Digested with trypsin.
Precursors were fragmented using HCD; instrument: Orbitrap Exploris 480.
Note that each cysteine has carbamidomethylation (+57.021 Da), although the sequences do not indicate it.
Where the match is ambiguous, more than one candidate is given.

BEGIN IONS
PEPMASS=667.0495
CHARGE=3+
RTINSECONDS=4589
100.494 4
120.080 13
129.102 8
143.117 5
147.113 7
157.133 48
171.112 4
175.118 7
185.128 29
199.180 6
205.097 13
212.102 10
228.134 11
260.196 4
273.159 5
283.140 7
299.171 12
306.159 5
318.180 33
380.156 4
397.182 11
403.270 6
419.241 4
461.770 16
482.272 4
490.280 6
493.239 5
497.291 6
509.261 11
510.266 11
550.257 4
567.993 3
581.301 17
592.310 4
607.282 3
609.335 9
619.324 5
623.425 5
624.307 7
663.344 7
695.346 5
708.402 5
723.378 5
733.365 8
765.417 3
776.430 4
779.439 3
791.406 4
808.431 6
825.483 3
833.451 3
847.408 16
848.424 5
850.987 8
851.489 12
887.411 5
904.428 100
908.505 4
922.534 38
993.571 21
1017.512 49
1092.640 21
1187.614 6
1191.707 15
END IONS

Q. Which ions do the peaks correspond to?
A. y1 +K = 147.113, y2 +L = 260.196, y5 +HLI = 623.425, y7 +SD = 825.483, y8 +P = 922.534, y8++ = 461.770, y9 +A = 993.571, y9++ = 497.291, y10 +V = 1092.640, y11 +V = 1191.707, y16++ = 850.987, b2 +AL = 185.128, b3 +N = 299.171, b5 +PN = 510.266, b6 +A = 581.301, b7 +N = 695.346, b8 +I = 808.431, y1-H2O = 129.102, b5-NH3 = 493.239, b8-NH3 = 791.406, a2 = 157.133, a5 = 482.272, int. PNA = 283.140, int. NPNA = 397.182, int. PSDHL = 550.257, int. PNANIV = 609.335, int. PSDHLI = 663.344, y16++ 13C = 851.489

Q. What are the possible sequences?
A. ALNPNANIVVAPSDHLILK
How sure: 0.99
Further peaks fit a co-eluting peptide: FGIIGNNEALMR (2+, m/z 667.85): y1 = 175.118, b2 = 205.097, y2 = 306.159, b3 = 318.180, y3 = 419.241, y4 = 490.280, y5 = 619.324, y6 = 733.365, y7 = 847.408, y8 = 904.428, y9 = 1017.512, y11 = 1187.614